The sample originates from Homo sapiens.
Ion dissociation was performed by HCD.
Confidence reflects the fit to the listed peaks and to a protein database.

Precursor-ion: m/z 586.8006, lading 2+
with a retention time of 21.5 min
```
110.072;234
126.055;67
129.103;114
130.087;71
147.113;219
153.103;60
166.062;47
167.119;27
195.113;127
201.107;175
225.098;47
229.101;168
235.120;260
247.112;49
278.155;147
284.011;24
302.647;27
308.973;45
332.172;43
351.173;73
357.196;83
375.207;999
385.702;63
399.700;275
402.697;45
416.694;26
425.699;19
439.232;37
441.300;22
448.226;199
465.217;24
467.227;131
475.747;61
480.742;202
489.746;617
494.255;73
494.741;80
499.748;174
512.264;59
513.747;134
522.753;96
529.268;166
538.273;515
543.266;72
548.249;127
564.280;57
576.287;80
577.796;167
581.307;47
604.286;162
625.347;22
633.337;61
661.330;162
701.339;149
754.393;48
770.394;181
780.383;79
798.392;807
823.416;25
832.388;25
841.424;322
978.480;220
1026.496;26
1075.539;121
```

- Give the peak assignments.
  147.113 is y1 +K, 278.155 is y2 +M, 375.207 is y3 +P, 512.264 is y4 +H, 625.347 is y5 +L, 754.393 is y6 +E, 841.424 is y7 +S, 978.480 is y8 +H, 489.746 is y8++, 1075.539 is y9 +P, 538.273 is y9++, 195.113 is b2 +PP, 332.172 is b3 +H, 548.249 is b5 +SE, 661.330 is b6 +L, 798.392 is b7 +H, 399.700 is b7++, 448.226 is b8++ +P, 513.747 is b9++ +M, 129.103 is y1-H2O, 130.087 is y1-NH3, 357.196 is y3-H2O, 494.255 is y4-H2O, 823.416 is y7-H2O, 480.742 is y8-H2O++, 529.268 is y9-H2O++, 780.383 is b7-H2O, 167.119 is a2, 633.337 is a6, 770.394 is a7, 577.796 is precursor-H2O++, 201.107 is int(PM-CO), 225.098 is int(HS), 229.101 is int(PM), 235.120 is int(PH), 467.227 is int(HSEL), 564.280 is int(PHSEL), 701.339 is int(PHSELH), 110.072 is imm(H)

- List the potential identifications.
  PPHSELHPMK [secure, 99%]

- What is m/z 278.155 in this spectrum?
  m/z 278.155 is assigned as y2, that is, the last 2 residues (MK), charge 1+.

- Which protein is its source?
  Serine/threonine-protein kinase 24 (STK24, Q9Y6E0), residues 229 to 238.

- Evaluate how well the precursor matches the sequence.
  m/z (calc) = 586.7977; error = +5.0 ppm.